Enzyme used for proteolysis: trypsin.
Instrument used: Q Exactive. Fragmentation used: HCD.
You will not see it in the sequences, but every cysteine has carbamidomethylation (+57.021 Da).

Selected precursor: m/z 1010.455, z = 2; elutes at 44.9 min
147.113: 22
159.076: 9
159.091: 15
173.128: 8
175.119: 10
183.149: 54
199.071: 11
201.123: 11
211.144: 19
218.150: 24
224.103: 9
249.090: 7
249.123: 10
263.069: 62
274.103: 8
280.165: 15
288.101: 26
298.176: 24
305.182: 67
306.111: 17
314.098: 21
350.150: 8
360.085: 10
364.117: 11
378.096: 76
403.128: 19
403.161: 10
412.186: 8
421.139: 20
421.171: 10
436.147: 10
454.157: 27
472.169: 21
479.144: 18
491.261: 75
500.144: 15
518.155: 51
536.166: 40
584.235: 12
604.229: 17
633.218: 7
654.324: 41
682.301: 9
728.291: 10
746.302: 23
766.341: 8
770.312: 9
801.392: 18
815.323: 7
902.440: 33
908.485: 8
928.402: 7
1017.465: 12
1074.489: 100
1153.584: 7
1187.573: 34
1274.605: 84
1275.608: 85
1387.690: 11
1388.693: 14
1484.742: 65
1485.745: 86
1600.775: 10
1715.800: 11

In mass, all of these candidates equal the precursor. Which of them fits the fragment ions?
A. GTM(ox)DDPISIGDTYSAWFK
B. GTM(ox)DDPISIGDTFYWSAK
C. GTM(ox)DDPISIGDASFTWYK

B, sequence GTM(ox)DDPISIGDTFYWSAK.

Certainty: 99%
Assignments: 147.113 [y1]; 159.076 [b2]; 159.091 [imm W]; 183.149 [internal PI-CO]; 201.123 [y2-NH3]; 211.144 [internal PI]; 218.150 [y2]; 249.090 [internal TM(ox)]; 249.123 [internal TF]; 263.069 [internal M(ox)D]; 274.103 [internal GDT]; 280.165 [internal PIS-H2O]; 288.101 [b3-H2O]; 298.176 [internal PIS]; 305.182 [y3]; 306.111 [b3]; 350.150 [internal YW]; 364.117 [internal TM(ox)D]; 378.096 [internal M(ox)DD]; 403.128 [b4-H2O]; 412.186 [internal TFY]; 421.139 [b4]; 421.171 [internal GDTF]; 472.169 [b5-CH4SO]; 479.144 [internal TM(ox)DD]; 491.261 [y4]; 518.155 [b5-H2O]; 536.166 [b5]; 633.218 [b6]; 654.324 [y5]; 682.301 [b7-CH4SO]; 728.291 [b7-H2O]; 746.302 [b7]; 801.392 [y6]; 815.323 [b8-H2O]; 902.440 [y7]; 928.402 [b9-H2O]; 1017.465 [y8]; 1074.489 [y9]; 1187.573 [y10]; 1274.605 [y11]; 1275.608 [y11 M+1]; 1387.690 [y12]; 1388.693 [y12 M+1]; 1484.742 [y13]; 1485.745 [y13 M+1]